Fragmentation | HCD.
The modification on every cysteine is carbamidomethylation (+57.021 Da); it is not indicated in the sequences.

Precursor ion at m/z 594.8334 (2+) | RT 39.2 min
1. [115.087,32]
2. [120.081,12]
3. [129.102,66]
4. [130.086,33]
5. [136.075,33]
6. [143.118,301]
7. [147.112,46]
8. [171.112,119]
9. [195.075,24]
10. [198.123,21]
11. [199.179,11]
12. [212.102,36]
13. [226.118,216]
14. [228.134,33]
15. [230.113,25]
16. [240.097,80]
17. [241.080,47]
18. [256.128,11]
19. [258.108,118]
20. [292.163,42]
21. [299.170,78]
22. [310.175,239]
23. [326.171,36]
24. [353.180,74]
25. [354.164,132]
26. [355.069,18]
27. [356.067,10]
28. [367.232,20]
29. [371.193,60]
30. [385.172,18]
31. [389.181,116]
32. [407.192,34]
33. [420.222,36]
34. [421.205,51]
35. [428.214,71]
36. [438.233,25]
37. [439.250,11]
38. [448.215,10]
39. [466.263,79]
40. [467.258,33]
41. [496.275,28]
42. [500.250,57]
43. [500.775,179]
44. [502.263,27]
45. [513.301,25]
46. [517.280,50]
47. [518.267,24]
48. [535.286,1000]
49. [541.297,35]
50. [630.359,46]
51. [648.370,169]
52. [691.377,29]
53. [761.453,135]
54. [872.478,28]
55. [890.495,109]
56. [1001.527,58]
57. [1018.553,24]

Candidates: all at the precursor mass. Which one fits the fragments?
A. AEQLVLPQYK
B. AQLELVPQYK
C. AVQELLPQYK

C

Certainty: 0.99
Ions assigned:
- y1-H2O+, 129.10
- y1-NH3+, 130.09
- immonium Y, 136.08
- a2+, 143.12
- y1+, 147.11
- b2+, 171.11
- PQ-CO internal, 198.12
- PQ internal, 226.12
- VQ internal, 228.13
- QE-CO internal, 230.11
- QE-H2O internal, 240.10
- QE internal, 258.11
- y2-H2O+, 292.16
- b3+, 299.17
- y2+, 310.18
- QEL-H2O internal, 353.18
- QEL internal, 371.19
- PQY internal, 389.18
- y3-H2O+, 420.22
- y3-NH3+, 421.21
- b4+, 428.21
- y3+, 438.23
- y8-H2O++, 500.78
- LPQY internal, 502.26
- a5+, 513.30
- y4+, 535.29
- b5+, 541.30
- y5+, 648.37
- y6+, 761.45
- y7-H2O+, 872.48
- y7+, 890.50
- y8-NH3+, 1001.53
- y8+, 1018.55